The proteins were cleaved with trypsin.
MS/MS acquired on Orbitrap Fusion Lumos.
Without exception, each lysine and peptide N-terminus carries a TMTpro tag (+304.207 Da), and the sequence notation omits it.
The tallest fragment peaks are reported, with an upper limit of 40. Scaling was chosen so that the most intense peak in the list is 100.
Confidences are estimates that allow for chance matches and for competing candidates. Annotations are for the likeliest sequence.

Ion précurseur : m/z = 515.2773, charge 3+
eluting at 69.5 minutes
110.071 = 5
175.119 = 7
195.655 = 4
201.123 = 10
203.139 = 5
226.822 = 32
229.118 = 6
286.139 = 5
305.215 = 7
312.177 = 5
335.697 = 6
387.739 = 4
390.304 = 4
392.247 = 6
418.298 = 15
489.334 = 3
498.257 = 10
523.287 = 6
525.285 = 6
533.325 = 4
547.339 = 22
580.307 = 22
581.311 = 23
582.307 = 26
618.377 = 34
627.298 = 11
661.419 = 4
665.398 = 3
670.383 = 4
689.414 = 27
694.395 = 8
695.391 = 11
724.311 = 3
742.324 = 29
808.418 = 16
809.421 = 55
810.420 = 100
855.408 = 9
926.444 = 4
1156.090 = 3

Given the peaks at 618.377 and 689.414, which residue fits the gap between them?
The match is alanine (A): gap 71.037, residue mass 71.037.

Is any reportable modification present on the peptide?
Yes, the peptide has deamidation on Q2.

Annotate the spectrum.
imm H (110.071); y1 (175.119); intact tag (305.215); y2 (312.177); a1 (390.304); b1 (418.298); y3 (498.257); b2 (547.339); b3 (618.377); y4 (627.298); a4 (661.419); b4 (689.414); y5-H2O (724.311); y5 (742.324); y6 (855.408); y7 (926.444)

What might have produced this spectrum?
1) IQ(+0.98)AALDEWHR, 0.99

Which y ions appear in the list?
y1, y2, y3, y4, y5, y6 and y7.

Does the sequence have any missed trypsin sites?
No missed cleavages.

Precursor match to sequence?
The calculated m/z comes out at 515.2778, for an error of -0.9 ppm.

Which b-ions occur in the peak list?
b1, b2, b3 and b4.